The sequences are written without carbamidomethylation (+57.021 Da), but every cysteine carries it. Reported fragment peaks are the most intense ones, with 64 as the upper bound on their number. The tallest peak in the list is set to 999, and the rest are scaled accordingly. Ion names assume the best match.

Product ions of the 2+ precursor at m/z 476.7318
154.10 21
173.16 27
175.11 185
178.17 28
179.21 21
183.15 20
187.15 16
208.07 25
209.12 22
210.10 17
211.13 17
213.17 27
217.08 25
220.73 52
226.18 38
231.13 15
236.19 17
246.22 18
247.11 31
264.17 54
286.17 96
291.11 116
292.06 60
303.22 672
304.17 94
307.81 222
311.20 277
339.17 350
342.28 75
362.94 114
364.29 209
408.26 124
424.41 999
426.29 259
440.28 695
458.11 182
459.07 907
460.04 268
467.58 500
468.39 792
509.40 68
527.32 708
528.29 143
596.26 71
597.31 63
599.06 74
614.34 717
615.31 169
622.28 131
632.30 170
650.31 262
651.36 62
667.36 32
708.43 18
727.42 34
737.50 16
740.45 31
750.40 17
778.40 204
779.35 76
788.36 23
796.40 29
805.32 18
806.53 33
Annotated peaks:
- 175.11: y1 +R
- 303.22: y2 +Q
- 440.28: y3 +H
- 527.32: y4 +S
- 264.17: y4(2+)
- 614.34: y5 +S
- 307.81: y5(2+)
- 727.42: y6 +L
- 364.29: y6(2+)
- 226.18: b2 +[-17.0265]-QN
- 339.17: b3 +L
- 426.29: b4 +S
- 650.31: b6 +SH
- 778.40: b7 +Q
- 286.17: y2-NH3
- 596.26: y5-H2O
- 208.07: b2-H2O
- 408.26: b4-H2O
- 632.30: b6-H2O
- 311.20: a3
- 467.58: p-H2O(2+)
- 528.29: y4 M+1
- 615.31: y5 M+1
- 651.36: b6 M+1
- 779.35: b7 M+1
Best match: [-17.0265]-QNLSSHQR
Conf.: high, 90%
Next best: nothing close
Modified residues: cyclisation to pyroglutamate on the N-terminus | Calculated mass: 951.4522 Da | Share of listed intensity explained: 58% | Cleavages seen: 6 of 7

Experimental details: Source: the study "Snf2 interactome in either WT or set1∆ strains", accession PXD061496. The biological source of the sample is Saccharomyces cerevisiae. Experimental condition: material: Snf2-GFP affinity purification; extract: GFP nanobody pull-down, in-gel trypsin digest. The peptides result from digestion with trypsin. The spectra were recorded on Orbitrap Fusion. Low-resolution MS/MS; allow 0.5 m/z on fragment masses.